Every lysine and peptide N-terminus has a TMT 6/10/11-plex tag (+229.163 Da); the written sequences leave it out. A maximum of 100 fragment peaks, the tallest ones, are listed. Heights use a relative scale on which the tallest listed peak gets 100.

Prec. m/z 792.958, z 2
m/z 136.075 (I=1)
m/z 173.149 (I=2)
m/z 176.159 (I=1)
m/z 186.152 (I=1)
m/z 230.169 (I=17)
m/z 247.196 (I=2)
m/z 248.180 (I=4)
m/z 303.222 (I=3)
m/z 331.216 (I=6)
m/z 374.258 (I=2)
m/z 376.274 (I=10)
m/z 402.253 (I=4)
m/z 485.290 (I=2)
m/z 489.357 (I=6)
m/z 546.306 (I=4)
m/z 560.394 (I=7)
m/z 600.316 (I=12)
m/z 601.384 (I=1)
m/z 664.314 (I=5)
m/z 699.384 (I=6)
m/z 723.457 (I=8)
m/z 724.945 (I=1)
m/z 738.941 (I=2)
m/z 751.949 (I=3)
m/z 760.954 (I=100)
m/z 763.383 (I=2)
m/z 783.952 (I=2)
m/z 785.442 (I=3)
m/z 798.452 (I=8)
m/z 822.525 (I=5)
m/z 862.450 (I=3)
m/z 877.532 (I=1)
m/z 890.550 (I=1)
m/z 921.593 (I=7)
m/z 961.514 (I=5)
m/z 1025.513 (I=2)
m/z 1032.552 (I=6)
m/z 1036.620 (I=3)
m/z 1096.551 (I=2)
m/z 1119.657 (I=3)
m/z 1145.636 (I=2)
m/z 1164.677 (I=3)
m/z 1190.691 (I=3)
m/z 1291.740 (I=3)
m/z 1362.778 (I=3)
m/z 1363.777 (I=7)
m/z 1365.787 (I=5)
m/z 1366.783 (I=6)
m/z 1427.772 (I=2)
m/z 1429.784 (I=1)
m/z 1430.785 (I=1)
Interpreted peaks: 376.274 y1 | 489.357 y2 | 560.394 y3 | 723.457 y4 | 822.525 y5 | 921.593 y6 | 1036.620 y7 | 331.216 b1 | 402.253 b2 | 664.314 b4 | 763.383 b5 | 862.450 b6 | 1025.513 b7 | 1096.551 b8 | 1119.657 y8-CH4SO | 1190.691 y9-CH4SO | 485.290 b3-CH4SO | 600.316 b4-CH4SO | 699.384 b5-CH4SO | 798.452 b6-CH4SO | 961.514 b7-CH4SO | 1032.552 b8-CH4SO | 1145.636 b9-CH4SO | 303.222 a1 | 374.258 a2 | 760.954 parent-CH4SO++ | 783.952 parent-H2O++ | 136.075 immonium Y | 230.169 cleaved tag
Peptide candidates:
1. TAM[+15.9949]DVVYALK [near certain]
Modifications: oxidation on M3 | Chemical formula: C66[13C]8H123N13[15N]2O20S | Monoisotopic mass: 1583.8999 Da | Matched intensity: 81% | Protein: Histone H4 (H4C1, P62805) | Species: Homo sapiens | Peptide ends: one end was not made by the enzyme | Order not fixed by the main ion series: none

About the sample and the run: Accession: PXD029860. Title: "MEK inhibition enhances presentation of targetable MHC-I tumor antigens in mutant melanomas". The sample is from Homo sapiens. Sample details: strain: SK-MEL-28; material: melanoma cells. The digestion used trypsin. The mass spectrometer used was Orbitrap Exploris 480, with HCD as the fragmentation method.